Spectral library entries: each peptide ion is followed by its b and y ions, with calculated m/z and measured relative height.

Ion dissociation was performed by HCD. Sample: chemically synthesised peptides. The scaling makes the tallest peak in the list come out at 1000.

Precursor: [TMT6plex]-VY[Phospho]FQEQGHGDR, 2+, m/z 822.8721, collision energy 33
175.119: 1000 = y1 / 290.146: 70 = y2 / 329.239: 460 = b1 /
347.167: 260 = y3 / 484.226: 190 = y4 / 541.248: 290 = y5 /
572.268: 190 = b2 / 649.792: 110 = b8++ / 669.306: 370 = y6 /
678.303: 40 = b9++ / 719.337: 110 = b3 / 735.816: 240 = b10++ /
798.349: 160 = y7 / 847.395: 200 = b4 / 926.407: 100 = y8 /
976.438: 260 = b5 / 1073.476: 130 = y9 / 1104.496: 170 = b6 /
1161.518: 120 = b7 / 1316.506: 240 = y10 / 1355.598: 30 = b9 /
1470.625: 360 = b10

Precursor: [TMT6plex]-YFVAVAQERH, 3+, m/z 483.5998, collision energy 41
156.077: 180 = y1 / 156.593: 10 = y2++ / 285.143: 10 = y4++ /
312.178: 80 = y2 / 320.662: 30 = y5++ / 393.234: 580 = b1 /
441.220: 100 = y3 / 540.302: 1000 = b2 / 569.279: 170 = y4 /
639.370: 720 = b3 / 640.316: 310 = y5 / 710.407: 470 = b4 /
739.385: 100 = y6 / 809.476: 40 = b5 / 810.422: 70 = y7

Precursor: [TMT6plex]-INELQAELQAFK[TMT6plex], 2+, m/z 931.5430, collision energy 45
343.254: 560 = b1 / 376.276: 440 = y1 / 457.297: 580 = b2 /
523.344: 270 = y2 / 586.340: 1000 = b3 / 594.381: 210 = y3 /
699.424: 380 = b4 / 722.440: 70 = y4 / 827.482: 350 = b5 /
835.524: 50 = y5 / 898.520: 150 = b6 / 964.567: 20 = y6 /
1027.562: 150 = b7 / 1035.604: 20 = y7 / 1140.646: 30 = b8 /
1268.705: 10 = b9

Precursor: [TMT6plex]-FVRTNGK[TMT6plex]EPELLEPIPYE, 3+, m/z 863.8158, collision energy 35
148.060: 50 = y1 / 311.124: 710 = y2 / 377.239: 30 = b1 /
408.177: 1000 = y3 / 476.307: 30 = b2 / 618.313: 10 = y5 /
631.393: 50 = b7++ / 632.408: 40 = b3 / 695.914: 240 = b8++ /
744.440: 20 = b9++ / 808.962: 480 = b10++ / 847.499: 20 = b5 /
865.504: 390 = b11++ / 922.046: 270 = b12++ / 986.567: 520 = b13++ /
1035.093: 270 = b14++ / 1091.635: 50 = b15++ / 1390.821: 20 = b8

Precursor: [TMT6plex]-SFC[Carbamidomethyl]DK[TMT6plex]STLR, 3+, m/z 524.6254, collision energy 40
175.119: 1000 = y1 / 288.203: 100 = y2 / 317.202: 190 = b1 /
389.251: 50 = y3 / 417.274: 530 = y5++ / 464.271: 160 = b2 /
474.787: 50 = y6++ / 476.283: 80 = y4 / 548.797: 260 = b5++ /
554.803: 60 = y7++ / 592.313: 240 = b6++ / 624.301: 80 = b3 /
628.337: 180 = y8++ / 642.837: 260 = b7++ / 699.379: 260 = b8++ /
739.328: 480 = b4 / 1108.598: 30 = y7

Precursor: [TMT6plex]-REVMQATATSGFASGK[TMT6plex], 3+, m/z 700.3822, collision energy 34
258.161: 30 = b2++ / 260.668: 20 = y3++ / 307.695: 10 = b3++ /
369.721: 10 = y5++ / 373.215: 40 = b4++ / 376.276: 120 = y1 /
386.271: 20 = b1 / 433.297: 470 = y2 / 437.244: 190 = b5++ /
472.763: 170 = b6++ / 492.272: 10 = y8++ / 515.314: 20 = b2 /
520.329: 1000 = y3 / 523.287: 540 = b7++ / 527.790: 10 = y9++ /
558.805: 570 = b8++ / 578.314: 20 = y10++ / 591.366: 880 = y4 /
609.329: 470 = b9++ / 614.382: 20 = b3 / 652.845: 280 = b10++ /
681.356: 650 = b11++ / 738.435: 220 = y5 / 745.423: 30 = b4 /
754.890: 340 = b12++ / 790.409: 260 = b13++ / 792.916: 30 = y14++ /
795.456: 390 = y6 / 833.925: 70 = b14++ / 857.438: 90 = y15++ /
862.435: 10 = b15++ / 873.481: 40 = b5 / 882.488: 270 = y7 /
944.518: 60 = b6 / 983.536: 160 = y8 / 1045.566: 30 = b7 /
1054.573: 60 = y9 / 1116.603: 50 = b8 / 1155.621: 20 = y10 /
1217.651: 20 = b9 / 1304.683: 20 = b10 / 1361.704: 40 = b11

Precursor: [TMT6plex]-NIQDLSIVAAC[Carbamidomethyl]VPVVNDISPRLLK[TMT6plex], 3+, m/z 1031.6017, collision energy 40
344.213: 540 = b1 / 376.276: 470 = y1 / 428.303: 60 = y5++ /
457.297: 290 = b2 / 471.819: 40 = y6++ / 489.360: 140 = y2 /
528.361: 280 = y7++ / 585.356: 260 = b3 / 602.444: 100 = y3 /
692.430: 50 = y10++ / 700.383: 1000 = b4 / 790.490: 460 = y12++ /
813.467: 350 = b5 / 840.024: 70 = y13++ / 855.598: 110 = y5 /
900.499: 960 = b6 / 955.558: 50 = y15++ / 1013.583: 570 = b7 /
1055.714: 470 = y7 / 1112.651: 300 = b8 / 1170.741: 70 = y8 /
1183.688: 230 = b9 / 1254.725: 140 = b10 / 1284.784: 210 = y9 /
1383.852: 160 = y10 / 1482.921: 50 = y11 / 1579.973: 660 = y12 /
1679.042: 50 = y13

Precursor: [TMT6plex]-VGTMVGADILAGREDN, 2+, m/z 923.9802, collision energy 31
329.239: 312 = b1 / 386.260: 62 = b2 / 487.308: 125 = b3 /
618.348: 188 = b4 / 661.290: 62 = y6 / 717.417: 188 = b5 /
735.919: 125 = b13++ / 800.440: 62 = b14++ / 845.475: 125 = b7 /
857.953: 1000 = b15++ / 887.458: 375 = y8 / 960.502: 438 = b8 /
1073.586: 188 = b9 / 1130.544: 125 = y11 / 1518.722: 62 = y15

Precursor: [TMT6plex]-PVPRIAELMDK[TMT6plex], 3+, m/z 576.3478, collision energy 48
327.223: 40 = b1 / 340.226: 180 = b4++ / 376.276: 1000 = y1 /
426.291: 800 = b2 / 432.287: 40 = b6++ / 491.303: 250 = y2 /
496.808: 150 = b7++ / 553.350: 20 = b8++ / 622.343: 210 = y3 /
651.376: 50 = y9++ / 676.384: 40 = b10++ / 679.445: 20 = b4 /
735.427: 100 = y4 / 864.470: 30 = y5 / 935.507: 60 = y6 /
992.609: 40 = b7 / 1048.591: 20 = y7

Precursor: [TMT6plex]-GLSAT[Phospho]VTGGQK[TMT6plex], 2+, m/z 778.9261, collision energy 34
287.192: 440 = b1 / 376.276: 1000 = y1 / 400.276: 640 = b2 /
487.308: 600 = b3 / 504.334: 190 = y2 / 558.345: 500 = b4 /
561.356: 270 = y3 / 618.377: 640 = y4 / 719.425: 980 = y5 /
818.493: 770 = y6

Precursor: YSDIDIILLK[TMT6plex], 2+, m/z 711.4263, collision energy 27
366.130: 280 = b3 / 376.276: 700 = y1 / 479.214: 100 = b4 /
489.360: 690 = y2 / 594.241: 340 = b5 / 602.444: 870 = y3 /
707.325: 380 = b6 / 715.528: 1000 = y4 / 820.409: 180 = b7 /
828.612: 190 = y5 / 933.493: 110 = b8 / 943.639: 410 = y6

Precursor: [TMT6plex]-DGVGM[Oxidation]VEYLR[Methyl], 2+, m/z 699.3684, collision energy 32
189.135: 1000 = y1 / 302.219: 50 = y2 / 345.197: 700 = b1 /
402.219: 180 = b2 / 465.282: 450 = y3 / 501.287: 350 = b3 /
558.308: 140 = b4 / 594.325: 50 = y4 / 693.393: 110 = y5 /
705.344: 220 = b5 / 804.412: 100 = b6 / 840.428: 20 = y6 /
897.450: 70 = y7 / 933.455: 270 = b7 / 1053.540: 140 = y9 /
1096.518: 170 = b8 / 1209.602: 120 = b9

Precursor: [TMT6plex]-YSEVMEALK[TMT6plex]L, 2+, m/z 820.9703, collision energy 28
393.234: 240 = b1 / 480.266: 70 = b2 / 489.360: 180 = y2 /
602.444: 100 = y3 / 609.308: 200 = b3 / 673.481: 200 = y4 /
708.377: 160 = b4 / 755.423: 1000 = b9++ / 802.524: 160 = y5 /
839.417: 110 = b5 / 933.564: 120 = y6 / 968.460: 160 = b6 /
1032.632: 100 = y7 / 1039.497: 60 = b7 / 1152.581: 110 = b8 /
1161.675: 60 = y8 / 1248.707: 180 = y9

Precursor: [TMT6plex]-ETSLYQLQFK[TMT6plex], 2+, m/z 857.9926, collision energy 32
359.213: 667 = b1 / 376.276: 833 = y1 / 460.260: 389 = b2 /
523.344: 944 = y2 / 547.292: 722 = b3 / 651.403: 778 = y3 /
660.377: 889 = b4 / 764.487: 667 = y4 / 823.440: 778 = b5 /
892.545: 444 = y5 / 951.498: 1000 = b6 / 1055.609: 556 = y6 /
1064.583: 556 = b7 / 1168.693: 167 = y7 / 1192.641: 444 = b8 /
1255.725: 222 = y8 / 1339.710: 167 = b9 / 1356.772: 333 = y9